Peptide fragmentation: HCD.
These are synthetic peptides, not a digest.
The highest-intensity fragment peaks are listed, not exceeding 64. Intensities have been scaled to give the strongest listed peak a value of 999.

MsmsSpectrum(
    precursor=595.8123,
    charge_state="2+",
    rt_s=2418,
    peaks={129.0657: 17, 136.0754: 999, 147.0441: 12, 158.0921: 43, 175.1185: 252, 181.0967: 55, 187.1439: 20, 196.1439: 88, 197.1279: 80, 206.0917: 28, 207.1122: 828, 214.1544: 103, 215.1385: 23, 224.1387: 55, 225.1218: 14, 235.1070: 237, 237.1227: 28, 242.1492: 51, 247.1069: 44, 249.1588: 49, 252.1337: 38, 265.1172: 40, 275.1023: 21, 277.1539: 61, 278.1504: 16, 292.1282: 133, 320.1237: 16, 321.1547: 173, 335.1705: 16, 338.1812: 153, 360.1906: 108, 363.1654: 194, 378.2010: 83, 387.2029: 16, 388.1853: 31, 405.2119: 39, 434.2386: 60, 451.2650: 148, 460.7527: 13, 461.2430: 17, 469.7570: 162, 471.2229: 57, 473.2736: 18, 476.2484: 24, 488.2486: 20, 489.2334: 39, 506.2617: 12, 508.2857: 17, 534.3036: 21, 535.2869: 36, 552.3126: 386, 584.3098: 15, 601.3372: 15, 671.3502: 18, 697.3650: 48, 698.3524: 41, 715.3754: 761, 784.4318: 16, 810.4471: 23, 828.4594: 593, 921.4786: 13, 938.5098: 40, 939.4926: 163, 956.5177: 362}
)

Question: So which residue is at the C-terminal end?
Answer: Arginine (R).

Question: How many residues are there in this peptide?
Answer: 9 amino acid residues.

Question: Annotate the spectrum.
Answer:
136.0754	imm. Y
158.0921	y1-NH3
175.1185	y1
187.1439	TL-CO internal
197.1279	TL-H2O internal
207.1122	a2
214.1544	QL-CO internal
215.1385	TL internal
235.1070	b2
237.1227	YT-CO internal
242.1492	QL internal
247.1069	YT-H2O internal
249.1588	LY-CO internal
265.1172	YT internal
277.1539	LY internal
292.1282	YQ internal
321.1547	y2-NH3
335.1705	a3
338.1812	y2
360.1906	LYT-H2O internal
363.1654	b3
378.2010	LYT internal
405.2119	YQL internal
434.2386	y3-NH3
451.2650	y3
469.7570	y7-H2O^2+
476.2484	b4
506.2617	QLYT internal
534.3036	y4-H2O
535.2869	y4-NH3
552.3126	y4
697.3650	y5-H2O
698.3524	y5-NH3
715.3754	y5
810.4471	y6-H2O
828.4594	y6
938.5098	y7-H2O
939.4926	y7-NH3
956.5177	y7

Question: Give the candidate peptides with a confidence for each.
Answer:
- AYQLYTLYR: 0.99

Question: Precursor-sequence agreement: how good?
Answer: By calculation the m/z is 595.8139, which means an error of -2.6 ppm.

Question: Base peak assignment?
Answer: mz=136.0754; ion=imm. Y; description=the immonium ion of tyrosine

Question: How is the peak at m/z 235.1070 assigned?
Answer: m/z 235.1070: b2, the first 2 residues (AY), charge 1+.